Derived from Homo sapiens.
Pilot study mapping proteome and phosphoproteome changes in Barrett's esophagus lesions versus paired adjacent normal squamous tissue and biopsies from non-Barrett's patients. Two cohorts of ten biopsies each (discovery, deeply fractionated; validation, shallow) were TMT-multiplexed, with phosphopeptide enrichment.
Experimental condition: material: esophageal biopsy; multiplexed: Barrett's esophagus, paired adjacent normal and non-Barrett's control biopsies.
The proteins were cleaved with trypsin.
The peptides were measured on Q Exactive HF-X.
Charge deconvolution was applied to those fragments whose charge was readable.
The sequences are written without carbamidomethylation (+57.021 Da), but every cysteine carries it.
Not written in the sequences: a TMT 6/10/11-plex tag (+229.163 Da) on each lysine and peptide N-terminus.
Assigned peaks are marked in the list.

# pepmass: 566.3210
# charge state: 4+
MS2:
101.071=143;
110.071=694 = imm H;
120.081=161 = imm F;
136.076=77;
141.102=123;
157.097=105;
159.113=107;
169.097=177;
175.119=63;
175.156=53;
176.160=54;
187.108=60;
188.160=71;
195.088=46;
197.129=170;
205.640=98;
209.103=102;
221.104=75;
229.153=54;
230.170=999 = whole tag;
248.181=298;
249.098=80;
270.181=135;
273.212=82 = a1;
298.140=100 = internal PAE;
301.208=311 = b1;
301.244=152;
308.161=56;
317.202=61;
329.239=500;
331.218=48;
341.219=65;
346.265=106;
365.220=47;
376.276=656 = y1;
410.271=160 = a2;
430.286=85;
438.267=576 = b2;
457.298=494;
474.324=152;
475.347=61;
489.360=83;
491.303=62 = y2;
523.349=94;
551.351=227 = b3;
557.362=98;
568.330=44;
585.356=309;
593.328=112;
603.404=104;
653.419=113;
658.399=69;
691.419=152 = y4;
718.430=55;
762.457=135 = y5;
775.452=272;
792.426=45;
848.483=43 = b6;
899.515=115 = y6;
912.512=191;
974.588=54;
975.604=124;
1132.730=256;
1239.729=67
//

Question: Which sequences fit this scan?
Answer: AHLPAEFTPAVHASLDK [firm]

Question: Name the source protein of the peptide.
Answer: Hemoglobin subunit alpha (HBA1, P69905), residues 112 to 128.